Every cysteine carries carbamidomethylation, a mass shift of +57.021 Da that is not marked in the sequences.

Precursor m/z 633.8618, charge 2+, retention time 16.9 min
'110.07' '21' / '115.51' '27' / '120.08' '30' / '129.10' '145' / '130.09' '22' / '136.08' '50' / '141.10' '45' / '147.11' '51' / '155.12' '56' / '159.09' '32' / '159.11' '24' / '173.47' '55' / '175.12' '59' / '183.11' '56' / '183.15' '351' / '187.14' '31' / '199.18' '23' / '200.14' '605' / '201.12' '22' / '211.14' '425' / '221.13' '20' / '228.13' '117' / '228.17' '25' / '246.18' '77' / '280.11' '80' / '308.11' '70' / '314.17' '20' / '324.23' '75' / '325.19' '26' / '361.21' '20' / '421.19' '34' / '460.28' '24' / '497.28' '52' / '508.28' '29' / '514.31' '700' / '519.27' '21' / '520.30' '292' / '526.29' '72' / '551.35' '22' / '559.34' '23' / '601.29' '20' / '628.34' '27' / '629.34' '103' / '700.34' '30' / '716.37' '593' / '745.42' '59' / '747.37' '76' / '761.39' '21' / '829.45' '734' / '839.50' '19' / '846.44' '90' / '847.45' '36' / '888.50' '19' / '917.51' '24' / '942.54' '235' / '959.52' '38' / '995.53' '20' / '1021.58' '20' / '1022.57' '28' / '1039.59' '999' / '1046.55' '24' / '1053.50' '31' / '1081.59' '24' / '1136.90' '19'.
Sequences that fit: {"NIPLISDPK[+114.0429]R": 0.99}
Modifications: a diglycine remnant of ubiquitin on K9
Mass error: -0.1 ppm
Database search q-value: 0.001
Precursor neutral mass: 1265.709 Da
Termini: one end was not made by the enzyme
Labelled peaks: 175.12 y1, 183.11 int. IS-H2O, 183.15 int. IP-CO, 200.14 a2, 201.12 int. IS, 211.14 int. IP, 228.13 b2, 324.23 int. IPL, 325.19 b3, 497.28 y3-NH3, 514.31 y3, 520.30 y8++, 526.29 int. PLISD, 551.35 b5, 629.34 y4, 716.37 y5, 829.45 y6, 942.54 y7, 1021.58 y8-H2O, 1039.59 y8

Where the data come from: Sample from Mus musculus. Sample conditions: material: liver tissue; health: hepatocellular carcinoma. Digestion: trypsin. The mass spectrometer used was Orbitrap Fusion, with HCD as the fragmentation method.